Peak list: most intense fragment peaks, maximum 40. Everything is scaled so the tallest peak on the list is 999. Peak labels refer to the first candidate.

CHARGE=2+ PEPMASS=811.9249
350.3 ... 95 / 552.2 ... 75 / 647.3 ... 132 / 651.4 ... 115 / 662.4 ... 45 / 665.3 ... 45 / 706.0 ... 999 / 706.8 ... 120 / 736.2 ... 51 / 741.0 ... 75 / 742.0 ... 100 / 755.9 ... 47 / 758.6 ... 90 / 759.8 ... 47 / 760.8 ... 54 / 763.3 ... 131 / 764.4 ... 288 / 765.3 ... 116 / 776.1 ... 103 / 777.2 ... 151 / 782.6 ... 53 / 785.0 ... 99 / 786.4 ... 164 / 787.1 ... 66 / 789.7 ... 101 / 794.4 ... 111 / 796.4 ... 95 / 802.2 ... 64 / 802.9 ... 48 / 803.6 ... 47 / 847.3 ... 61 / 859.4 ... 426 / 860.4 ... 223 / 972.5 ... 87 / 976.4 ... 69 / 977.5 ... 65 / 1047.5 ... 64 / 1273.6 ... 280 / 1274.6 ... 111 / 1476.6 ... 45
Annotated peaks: 647.3 y6, 859.4 y8, 972.5 y9, 1273.6 y12, 706.0 y13++, 350.3 b3, 651.4 b6, 764.4 b7, 976.4 b9, 1476.6 b14, 802.9 precursor-H2O++, 765.3 b7 isotope, 860.4 y8 isotope, 1274.6 y12 isotope
Peptide: IVHGDEIPDTATNLK
Estimated probability: 0.90
Elemental formula: C70H115N19O25; Explained intensity: 59%; Backbone bonds with an ion: 6 of 14; Precursor neutral mass: 1621.835 Da

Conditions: This one is from Eubacterium limosum. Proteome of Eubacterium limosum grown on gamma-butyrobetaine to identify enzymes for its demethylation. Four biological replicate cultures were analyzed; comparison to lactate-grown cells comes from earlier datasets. Conditions of this sample: strain: ATCC 8486; genome: CP019962.1; material: cells; treatment: gamma-butyrobetaine as growth substrate; dose: 50 mM; medium: defined anaerobic low salt medium. Proteolytic enzyme: trypsin. Instrument = Orbitrap Fusion. Fragments were measured at unit resolution, so match them within 0.5 m/z.